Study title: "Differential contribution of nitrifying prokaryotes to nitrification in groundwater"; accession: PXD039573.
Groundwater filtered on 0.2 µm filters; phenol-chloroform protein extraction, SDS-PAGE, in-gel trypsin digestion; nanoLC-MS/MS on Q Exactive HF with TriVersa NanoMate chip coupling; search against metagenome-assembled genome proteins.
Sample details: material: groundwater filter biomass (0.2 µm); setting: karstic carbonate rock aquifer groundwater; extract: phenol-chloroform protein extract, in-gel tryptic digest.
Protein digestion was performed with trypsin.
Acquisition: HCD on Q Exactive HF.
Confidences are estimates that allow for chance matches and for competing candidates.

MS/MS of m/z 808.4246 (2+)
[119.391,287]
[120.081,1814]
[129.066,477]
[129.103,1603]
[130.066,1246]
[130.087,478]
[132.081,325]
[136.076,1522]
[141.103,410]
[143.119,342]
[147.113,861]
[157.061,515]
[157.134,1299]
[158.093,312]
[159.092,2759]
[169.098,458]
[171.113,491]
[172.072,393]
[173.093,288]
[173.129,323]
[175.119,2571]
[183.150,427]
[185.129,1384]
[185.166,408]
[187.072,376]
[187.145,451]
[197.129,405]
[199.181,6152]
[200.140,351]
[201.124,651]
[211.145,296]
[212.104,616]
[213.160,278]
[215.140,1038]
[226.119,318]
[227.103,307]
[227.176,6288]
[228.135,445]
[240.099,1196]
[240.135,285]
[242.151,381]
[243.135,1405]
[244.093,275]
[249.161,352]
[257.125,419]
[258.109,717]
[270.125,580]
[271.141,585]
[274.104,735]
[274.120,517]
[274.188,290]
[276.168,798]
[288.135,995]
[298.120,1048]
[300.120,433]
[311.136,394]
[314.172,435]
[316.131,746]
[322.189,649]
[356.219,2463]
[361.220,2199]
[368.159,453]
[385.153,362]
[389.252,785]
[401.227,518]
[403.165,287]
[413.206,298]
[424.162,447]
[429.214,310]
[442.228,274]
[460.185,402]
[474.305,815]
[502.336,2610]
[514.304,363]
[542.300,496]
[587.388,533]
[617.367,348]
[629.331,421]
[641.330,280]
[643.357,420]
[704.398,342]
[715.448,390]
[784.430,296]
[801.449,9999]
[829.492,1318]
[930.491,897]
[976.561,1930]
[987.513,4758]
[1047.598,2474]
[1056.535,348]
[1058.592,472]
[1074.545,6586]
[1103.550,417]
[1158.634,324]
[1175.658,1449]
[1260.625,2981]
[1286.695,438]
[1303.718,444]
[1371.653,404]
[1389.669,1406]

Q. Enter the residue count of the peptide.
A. 14 residues long.

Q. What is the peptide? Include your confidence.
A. LLEWSGEPSDILTR
P(correct): 99%

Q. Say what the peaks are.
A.
m/z 158.093: y1-NH3
m/z 159.092: immonium W
m/z 175.119: y1
m/z 187.072: int(GE)
m/z 187.145: int(LT-CO)
m/z 197.129: int(LT-H2O)
m/z 199.181: a2
m/z 215.140: int(LT)
m/z 227.103: int(EP)
m/z 227.176: b2
m/z 243.135: int(LE)
m/z 274.104: int(SGE)
m/z 274.120: int(WS)
m/z 276.168: y2
m/z 288.135: int(EW-CO)
m/z 298.120: int(EW-H2O)
m/z 300.120: int(PSD)
m/z 316.131: int(EW)
m/z 356.219: b3
m/z 385.153: int(EWS-H2O)
m/z 389.252: y3
m/z 401.227: y7++
m/z 403.165: int(EWS)
m/z 413.206: int(PSDI)
m/z 429.214: int(LEW)
m/z 460.185: int(EWSG)
m/z 502.336: y4
m/z 514.304: a4
m/z 542.300: b4
m/z 617.367: y5
m/z 629.331: b5
m/z 704.398: y6
m/z 801.449: y7
m/z 930.491: y8
m/z 987.513: y9
m/z 1056.535: y10-H2O
m/z 1074.545: y10
m/z 1260.625: y11
m/z 1371.653: y12-H2O
m/z 1389.669: y12

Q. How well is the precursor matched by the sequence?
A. Computed m/z 808.4199, giving +5.8 ppm error.

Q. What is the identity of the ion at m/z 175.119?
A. You are looking at y1 at m/z 175.119, which corresponds to the last residue (R), charge 1+.

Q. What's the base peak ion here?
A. The m/z 801.449 peak is y7, meaning the last 7 residues (PSDILTR), charge 1+.

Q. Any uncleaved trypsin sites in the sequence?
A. No missed cleavages.